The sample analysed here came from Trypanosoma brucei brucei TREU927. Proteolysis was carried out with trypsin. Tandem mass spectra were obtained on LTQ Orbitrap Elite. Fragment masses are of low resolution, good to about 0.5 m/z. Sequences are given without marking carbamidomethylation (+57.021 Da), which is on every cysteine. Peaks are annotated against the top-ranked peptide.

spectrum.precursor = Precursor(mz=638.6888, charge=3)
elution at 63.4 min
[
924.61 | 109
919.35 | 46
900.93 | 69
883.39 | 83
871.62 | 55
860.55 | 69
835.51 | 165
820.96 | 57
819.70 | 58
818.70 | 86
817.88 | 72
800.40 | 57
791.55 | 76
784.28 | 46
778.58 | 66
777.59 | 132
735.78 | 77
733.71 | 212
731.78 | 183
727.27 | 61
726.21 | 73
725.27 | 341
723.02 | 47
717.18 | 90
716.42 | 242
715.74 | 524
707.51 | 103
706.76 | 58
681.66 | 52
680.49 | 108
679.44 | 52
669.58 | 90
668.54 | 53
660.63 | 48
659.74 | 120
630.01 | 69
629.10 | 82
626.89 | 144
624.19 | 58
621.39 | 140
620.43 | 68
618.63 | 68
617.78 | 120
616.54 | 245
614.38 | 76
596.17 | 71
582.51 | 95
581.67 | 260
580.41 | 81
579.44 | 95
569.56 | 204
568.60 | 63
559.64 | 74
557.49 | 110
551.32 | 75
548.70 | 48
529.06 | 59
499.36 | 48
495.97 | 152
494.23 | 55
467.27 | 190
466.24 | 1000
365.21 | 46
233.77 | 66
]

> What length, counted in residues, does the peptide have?
It contains 17 residues.

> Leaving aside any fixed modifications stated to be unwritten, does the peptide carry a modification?
Nope.

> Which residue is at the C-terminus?
Arginine [R].

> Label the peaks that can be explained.
* 466.24 = y4
* 579.44 = y5 +L
* 680.49 = y6 +T
* 495.97 = y9++ +PNV
* 569.56 = y10++ +F
* 679.44 = y12++ +GY
* 557.49 = b5
* 614.38 = b6 +G
* 777.59 = b7 +Y
* 924.61 = b8 +F
* 668.54 = b12++
* 725.27 = b13++ +L
* 715.74 = b13-H2O++
* 467.27 = y4 isotope
* 681.66 = y6 isotope
* 778.58 = b7 isotope

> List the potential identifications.
TTIQLGYFPNVTLPPPR
Chance of being right: 99%
Could also be: none